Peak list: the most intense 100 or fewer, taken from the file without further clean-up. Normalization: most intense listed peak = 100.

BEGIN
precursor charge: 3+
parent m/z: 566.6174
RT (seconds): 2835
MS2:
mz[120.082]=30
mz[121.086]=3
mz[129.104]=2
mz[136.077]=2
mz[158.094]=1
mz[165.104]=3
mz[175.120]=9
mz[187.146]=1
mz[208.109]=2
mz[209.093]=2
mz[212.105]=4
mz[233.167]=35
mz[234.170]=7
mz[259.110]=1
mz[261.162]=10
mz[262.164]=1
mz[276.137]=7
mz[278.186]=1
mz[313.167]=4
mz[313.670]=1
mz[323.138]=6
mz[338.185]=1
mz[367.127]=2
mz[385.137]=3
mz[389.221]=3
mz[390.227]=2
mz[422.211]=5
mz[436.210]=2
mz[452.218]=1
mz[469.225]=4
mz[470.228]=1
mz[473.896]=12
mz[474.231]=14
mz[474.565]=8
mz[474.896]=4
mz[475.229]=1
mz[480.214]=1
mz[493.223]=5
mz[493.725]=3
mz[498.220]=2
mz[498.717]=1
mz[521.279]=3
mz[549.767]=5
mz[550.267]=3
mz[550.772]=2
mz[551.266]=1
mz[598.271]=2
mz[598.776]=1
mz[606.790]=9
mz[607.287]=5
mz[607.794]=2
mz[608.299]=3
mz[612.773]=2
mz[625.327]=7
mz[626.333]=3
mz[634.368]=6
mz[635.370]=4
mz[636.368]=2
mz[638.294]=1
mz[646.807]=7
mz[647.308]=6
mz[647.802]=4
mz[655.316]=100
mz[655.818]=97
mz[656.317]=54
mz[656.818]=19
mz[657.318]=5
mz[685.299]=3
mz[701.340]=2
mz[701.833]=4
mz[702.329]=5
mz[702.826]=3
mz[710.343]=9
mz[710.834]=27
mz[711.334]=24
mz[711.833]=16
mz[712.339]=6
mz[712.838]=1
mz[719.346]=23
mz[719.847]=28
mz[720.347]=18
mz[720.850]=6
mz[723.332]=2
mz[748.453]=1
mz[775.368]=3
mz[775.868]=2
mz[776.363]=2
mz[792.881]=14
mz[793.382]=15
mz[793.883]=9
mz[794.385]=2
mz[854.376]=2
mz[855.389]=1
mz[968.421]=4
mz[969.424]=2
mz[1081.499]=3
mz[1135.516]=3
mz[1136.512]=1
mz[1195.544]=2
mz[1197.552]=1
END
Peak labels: 120.082 (immonium F), 121.086 (immonium F iso1), 136.077 (immonium Y), 158.094 (y1-NH3), 175.120 (y1), 212.105 (int. PN), 233.167 (a2), 234.170 (a2 iso1), 261.162 (b2), 262.164 (b2 iso1), 276.137 (int. FQ), 313.167 (y4++), 313.670 (y4++ iso1), 338.185 (y2), 389.221 (b3), 469.225 (y3), 470.228 (y3 iso1), 493.223 (y7++), 493.725 (y7++ iso1), 549.767 (y8++), 550.267 (y8++ iso1), 550.772 (y8++ iso2), 598.271 (y9-NH3++), 598.776 (y9-NH3++ iso1), 606.790 (y9++), 607.287 (y9++ iso1), 607.794 (y9++ iso2), 608.299 (y4-NH3), 625.327 (y4), 626.333 (y4 iso1), 646.807 (y10-NH3++), 647.308 (y10-NH3++ iso1), 655.316 (y10++), 655.818 (y10++ iso1), 656.317 (y10++ iso2), 656.818 (y10++ iso3), 685.299 (int. PNLNMD), 710.343 (y11-H2O++), 710.834 (y11-NH3++), 711.334 (y11-NH3++ iso1), 711.833 (y11-NH3++ iso2), 712.339 (y11-NH3++ iso3), 719.346 (y11++), 719.847 (y11++ iso1), 720.347 (y11++ iso2), 720.850 (y11++ iso3), 723.332 (y5-NH3), 792.881 (y12++), 793.382 (y12++ iso1), 793.883 (y12++ iso2), 794.385 (y12++ iso3), 854.376 (y6-NH3), 968.421 (y7-NH3), 969.424 (y7-NH3 iso1), 1081.499 (y8-NH3), 1195.544 (y9-NH3)
Candidates, best first:
* LFQPNLNMDRMYR [0.99]
Modified residues: none | Molecular formula: C74H116N22O20S2 | Intensity explained: 84% | Cleavages seen: 10 of 12 | Taxon: Homo sapiens | Precursor neutral mass: 1696.830 Da

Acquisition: The biological material was derived from Homo sapiens. Protein digestion was performed with trypsin. Fragmentation was done with HCD.